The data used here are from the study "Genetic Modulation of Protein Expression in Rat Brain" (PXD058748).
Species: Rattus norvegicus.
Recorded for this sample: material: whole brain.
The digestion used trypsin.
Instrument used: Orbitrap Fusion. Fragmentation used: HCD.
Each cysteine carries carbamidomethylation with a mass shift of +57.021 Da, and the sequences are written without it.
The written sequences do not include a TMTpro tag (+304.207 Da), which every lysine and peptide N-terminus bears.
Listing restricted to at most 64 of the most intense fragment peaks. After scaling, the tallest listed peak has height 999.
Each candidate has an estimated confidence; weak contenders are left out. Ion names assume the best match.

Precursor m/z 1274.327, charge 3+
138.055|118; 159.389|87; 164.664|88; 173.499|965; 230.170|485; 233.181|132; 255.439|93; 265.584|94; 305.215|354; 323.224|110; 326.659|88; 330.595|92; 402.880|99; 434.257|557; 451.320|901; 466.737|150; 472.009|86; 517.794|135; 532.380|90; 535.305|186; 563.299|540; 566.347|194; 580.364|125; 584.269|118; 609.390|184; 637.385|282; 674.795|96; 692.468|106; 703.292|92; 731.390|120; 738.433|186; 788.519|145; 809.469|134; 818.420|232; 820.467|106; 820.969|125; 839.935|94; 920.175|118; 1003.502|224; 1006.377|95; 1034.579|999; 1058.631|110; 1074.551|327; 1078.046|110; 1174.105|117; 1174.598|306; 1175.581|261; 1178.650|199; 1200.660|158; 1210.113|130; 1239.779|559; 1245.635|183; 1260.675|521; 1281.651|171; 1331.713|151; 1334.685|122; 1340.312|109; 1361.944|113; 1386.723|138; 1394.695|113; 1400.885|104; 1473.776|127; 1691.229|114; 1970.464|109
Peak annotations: 305.215 tag ion, 434.257 b1+, 451.320 y1+, 517.794 y8++, 535.305 a2+, 563.299 b2+, 566.347 y2+, 637.385 y3+, 731.390 b4+, 738.433 y4+, 809.469 y5+, 818.420 b5+, 1003.502 b8+, 1034.579 y8+, 1174.598 b19++, 1175.581 b10+, 1210.113 b20++, 1245.635 b21++, 1260.675 y10+, 1331.713 y11+, 1473.776 y13+
Plausible peptides:
1. EEPASGGAATPAAADKDEAAAAPEPGAATADK: 99%
Calculated monoisotopic mass: 3819.9584 Da | Bonds covered: 16 of 31 | Taxon: Rattus norvegicus | Observed mass: 3819.959 Da | Order not shown by the fragments: P3-A4, G6-A8, A9-T10, P11-A19, P23-E24, P25-A27